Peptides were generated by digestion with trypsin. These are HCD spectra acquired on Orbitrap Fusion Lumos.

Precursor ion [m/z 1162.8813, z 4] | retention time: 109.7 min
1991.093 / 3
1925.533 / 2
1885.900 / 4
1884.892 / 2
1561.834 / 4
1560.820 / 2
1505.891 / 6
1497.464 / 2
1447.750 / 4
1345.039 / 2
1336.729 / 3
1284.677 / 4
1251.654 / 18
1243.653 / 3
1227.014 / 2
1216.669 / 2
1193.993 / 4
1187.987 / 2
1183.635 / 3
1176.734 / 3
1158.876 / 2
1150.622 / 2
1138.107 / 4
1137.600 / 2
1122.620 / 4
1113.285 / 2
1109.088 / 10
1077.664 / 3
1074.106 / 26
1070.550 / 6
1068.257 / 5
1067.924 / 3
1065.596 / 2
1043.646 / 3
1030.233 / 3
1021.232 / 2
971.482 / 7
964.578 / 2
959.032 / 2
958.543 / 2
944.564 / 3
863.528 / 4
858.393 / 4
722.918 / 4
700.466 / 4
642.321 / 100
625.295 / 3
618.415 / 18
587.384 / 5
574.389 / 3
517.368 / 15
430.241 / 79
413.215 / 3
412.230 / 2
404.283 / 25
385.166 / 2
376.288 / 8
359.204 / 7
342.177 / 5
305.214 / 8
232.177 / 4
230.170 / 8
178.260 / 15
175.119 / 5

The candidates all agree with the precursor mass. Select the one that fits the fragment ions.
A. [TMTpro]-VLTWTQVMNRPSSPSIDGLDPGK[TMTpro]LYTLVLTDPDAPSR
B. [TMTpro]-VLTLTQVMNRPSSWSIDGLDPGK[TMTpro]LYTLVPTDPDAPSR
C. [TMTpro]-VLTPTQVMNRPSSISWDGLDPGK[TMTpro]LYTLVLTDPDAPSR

The answer is C.

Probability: 99%
Annotation:
* 175.119 = y1
* 305.214 = cleaved tag
* 342.177 = y3-NH3
* 359.204 = y3
* 376.288 = a1
* 404.283 = b1
* 412.230 = y4-H2O
* 413.215 = y4-NH3
* 430.241 = y4
* 517.368 = b2
* 587.384 = int(PGK[TMTpro])
* 618.415 = b3
* 625.295 = y6-NH3
* 642.321 = y6
* 700.466 = int(PGK[TMTpro]L)
* 722.918 = b10++
* 858.393 = y8
* 863.528 = int(PGK[TMTpro]LY)
* 958.543 = b15++
* 964.578 = int(PGK[TMTpro]LYT)
* 971.482 = y9
* 1030.233 = b23+++
* 1043.646 = b7
* 1065.596 = y17-NH3++
* 1067.924 = b24+++
* 1068.257 = b24+++ 13C
* 1070.550 = y10
* 1074.106 = y17++
* 1109.088 = b17++
* 1122.620 = y18-H2O++
* 1137.600 = b18++
* 1138.107 = b18++ 13C
* 1183.635 = y11
* 1216.669 = y20++
* 1251.654 = b20++
* 1284.677 = y12
* 1447.750 = y13
* 1560.820 = y14
* 1561.834 = y14 13C